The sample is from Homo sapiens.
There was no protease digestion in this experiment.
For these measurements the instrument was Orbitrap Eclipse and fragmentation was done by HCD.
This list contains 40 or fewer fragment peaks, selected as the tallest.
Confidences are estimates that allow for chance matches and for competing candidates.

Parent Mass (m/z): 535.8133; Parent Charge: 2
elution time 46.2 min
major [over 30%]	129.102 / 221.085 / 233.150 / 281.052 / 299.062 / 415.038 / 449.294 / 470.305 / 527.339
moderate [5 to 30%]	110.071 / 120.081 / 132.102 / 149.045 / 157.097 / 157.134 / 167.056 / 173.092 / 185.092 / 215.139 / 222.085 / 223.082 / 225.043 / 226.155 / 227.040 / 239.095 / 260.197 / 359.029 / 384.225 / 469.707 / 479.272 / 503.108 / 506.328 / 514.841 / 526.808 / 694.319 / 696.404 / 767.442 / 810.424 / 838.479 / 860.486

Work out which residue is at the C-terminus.
Leucine or isoleucine [L/I].

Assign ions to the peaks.
132.10: y1, 157.10: a2, 185.09: b2, 215.14: y2-H2O, 233.15: y2, 384.23: b4, 526.81: precursor-H2O^2+, 696.40: b7, 767.44: b8, 838.48: b9

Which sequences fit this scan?
SPAKLQAAATL
Match probability: 99%

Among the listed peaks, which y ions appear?
y1 and y2.

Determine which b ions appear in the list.
b2, b4, b7, b8 and b9.